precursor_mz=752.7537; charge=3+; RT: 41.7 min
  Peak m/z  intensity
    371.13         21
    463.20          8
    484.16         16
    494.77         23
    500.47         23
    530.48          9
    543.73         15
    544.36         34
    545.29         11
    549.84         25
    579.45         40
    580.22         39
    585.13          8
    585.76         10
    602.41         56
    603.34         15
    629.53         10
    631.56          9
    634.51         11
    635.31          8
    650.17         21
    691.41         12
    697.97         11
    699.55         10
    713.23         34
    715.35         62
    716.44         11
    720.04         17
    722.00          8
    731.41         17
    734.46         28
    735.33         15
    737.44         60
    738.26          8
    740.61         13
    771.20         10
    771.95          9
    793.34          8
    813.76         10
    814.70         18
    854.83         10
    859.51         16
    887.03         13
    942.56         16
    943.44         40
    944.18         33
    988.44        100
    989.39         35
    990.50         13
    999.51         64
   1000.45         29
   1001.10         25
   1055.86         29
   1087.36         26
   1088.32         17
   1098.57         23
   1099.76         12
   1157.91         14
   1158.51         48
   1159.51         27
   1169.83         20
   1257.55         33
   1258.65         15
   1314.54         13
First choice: RVDIPS(+27.99)YEVAVGQVIGLREK
Posterior probability: 85%
Formula: C100H166N28O31
Calculated monoisotopic mass: 2255.2274 Da
Error: +5.3 ppm
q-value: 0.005
Protein: Small ribosomal subunit protein uS4 (rpsD, A0A2T5IR70)
Location: 126-145
Organism: Trichococcus patagoniensis
Neutral mass: 2255.239 Da
Order not fixed by the main ion series: R1-V2, P5-Y7, L17-K20
Fragment annotation:
b8 988.44
y9 999.51
y6 715.35
y5 602.41
b10 1158.51
b10++ 579.45
y17++ 943.44
b8 13C 989.39
b9++ 544.36
b11 1257.55
y9 13C 1000.45
b10 13C 1159.51
b9 1087.36
y18++ 1001.10
y10++ 549.84
y10 1098.57
y9++ 500.47
b8++ 494.77
b3 371.13
b9 13C 1088.32
y8 942.56
b4 484.16
b11 13C 1258.65
y5 13C 603.34
y16++ 887.03
b12 1314.54
y10 13C 1099.76
y4 545.29
y6 13C 716.44
b11++ or y17+++ 629.53
y11++ or y16-H2O+++ 585.76
y13++ 699.55
b13++ 722.00

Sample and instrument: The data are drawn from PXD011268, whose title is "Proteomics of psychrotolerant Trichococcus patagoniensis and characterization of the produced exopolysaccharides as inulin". Biological source: Trichococcus patagoniensis. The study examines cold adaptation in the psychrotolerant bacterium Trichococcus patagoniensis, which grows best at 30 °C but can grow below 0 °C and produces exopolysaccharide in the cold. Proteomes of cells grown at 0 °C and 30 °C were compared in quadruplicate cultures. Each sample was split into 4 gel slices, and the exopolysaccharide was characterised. Experimental condition: strain: DSM 18806T; material: cells; treatment: growth at 0 °C; extract: French press lysate, in-gel tryptic digest; fraction: gel slice d. The sample was digested using trypsin. The spectra come from LTQ Orbitrap, and fragmentation was by CID. Fragment tolerance: 0.5 m/z.